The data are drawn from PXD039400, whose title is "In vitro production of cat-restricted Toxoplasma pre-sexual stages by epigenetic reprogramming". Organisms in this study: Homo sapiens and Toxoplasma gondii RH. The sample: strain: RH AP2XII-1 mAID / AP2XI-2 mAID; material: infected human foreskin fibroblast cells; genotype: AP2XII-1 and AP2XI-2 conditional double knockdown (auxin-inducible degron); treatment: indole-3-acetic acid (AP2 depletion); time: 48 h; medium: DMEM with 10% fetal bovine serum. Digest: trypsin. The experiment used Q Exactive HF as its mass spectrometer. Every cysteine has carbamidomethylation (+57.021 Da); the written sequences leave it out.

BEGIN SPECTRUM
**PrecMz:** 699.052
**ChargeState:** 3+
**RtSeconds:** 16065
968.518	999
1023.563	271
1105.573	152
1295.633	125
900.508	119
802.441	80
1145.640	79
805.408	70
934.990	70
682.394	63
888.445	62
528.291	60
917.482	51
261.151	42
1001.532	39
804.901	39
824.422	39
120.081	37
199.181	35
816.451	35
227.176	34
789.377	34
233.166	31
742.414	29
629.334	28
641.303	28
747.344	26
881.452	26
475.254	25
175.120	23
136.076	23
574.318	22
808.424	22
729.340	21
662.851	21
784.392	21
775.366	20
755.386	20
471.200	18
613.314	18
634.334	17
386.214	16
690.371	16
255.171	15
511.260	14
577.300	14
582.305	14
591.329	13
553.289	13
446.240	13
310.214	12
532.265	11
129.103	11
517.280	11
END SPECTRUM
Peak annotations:
175.120  y1
528.291  y4
629.334  y5
742.414  y6
968.518  y8
1105.573  y9
553.289  y9++
1295.633  y10
755.386  y12++
804.901  y13++
934.990  y15++
227.176  b2
511.260  y4-NH3
199.181  a2
475.254  int(FIVD)
120.081  Imm-F
805.408  y13++ isotope
Best candidate: LIFIVDVW[Trp->Kynurenin]HPELTPQQR, probability 0.90
Molecular formula: C98H151N25O26
Monoisotopic mass: 2094.1262 Da
Explained intensity: 56%
Bond coverage: 10 of 16
Precursor neutral mass: 2094.134 Da
Order taken from the database: F3-I4, D6-V7, P10-E11, P14-Q16